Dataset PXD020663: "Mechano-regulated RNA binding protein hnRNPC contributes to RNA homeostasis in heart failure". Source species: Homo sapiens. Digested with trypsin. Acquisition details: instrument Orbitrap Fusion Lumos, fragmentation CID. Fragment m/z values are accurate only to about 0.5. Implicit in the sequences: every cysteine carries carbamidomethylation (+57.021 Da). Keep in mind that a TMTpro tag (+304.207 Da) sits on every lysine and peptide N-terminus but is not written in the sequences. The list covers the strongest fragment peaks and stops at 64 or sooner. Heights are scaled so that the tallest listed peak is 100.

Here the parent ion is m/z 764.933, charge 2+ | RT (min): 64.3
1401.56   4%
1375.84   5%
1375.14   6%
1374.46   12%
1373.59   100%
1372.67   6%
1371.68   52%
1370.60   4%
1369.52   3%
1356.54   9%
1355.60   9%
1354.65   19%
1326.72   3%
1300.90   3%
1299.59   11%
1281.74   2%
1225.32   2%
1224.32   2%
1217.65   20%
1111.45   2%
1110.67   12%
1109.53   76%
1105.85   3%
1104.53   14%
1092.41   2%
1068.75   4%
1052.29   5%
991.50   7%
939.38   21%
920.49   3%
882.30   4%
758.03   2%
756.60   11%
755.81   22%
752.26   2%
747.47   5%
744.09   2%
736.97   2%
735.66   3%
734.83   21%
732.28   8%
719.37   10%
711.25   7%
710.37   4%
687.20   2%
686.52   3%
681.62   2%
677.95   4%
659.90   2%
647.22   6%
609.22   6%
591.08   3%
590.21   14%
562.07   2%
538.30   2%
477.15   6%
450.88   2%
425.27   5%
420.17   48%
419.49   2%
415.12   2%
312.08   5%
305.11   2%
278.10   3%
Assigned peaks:
- y2, 312.08
- b1, 420.17
- y3, 425.27
- b2, 477.15
- y4, 538.30
- b3, 590.21
- b3+i, 591.08
- y5, 609.22
- b4, 647.22
- a5, 732.28
- y6-NH3, 752.26
- prec-H2O(2+), 755.81
- y7, 882.30
- b6, 920.49
- y8, 939.38
- b7, 991.50
- b8, 1104.53
- y10, 1109.53
- y10+i, 1110.67
- b9, 1217.65
- a10, 1326.72
- b10, 1354.65
- b10+i, 1355.60
Match: DGLGLCALIHR (secure)
Modifications: only the fixed ones
Elemental formula: C60[13C]7H114N18[15N]2O18S
Calculated mass: 1527.8516 Da
Organism: Homo sapiens
Observed mass: 1527.851 Da
Order not shown by the fragments: L5-C6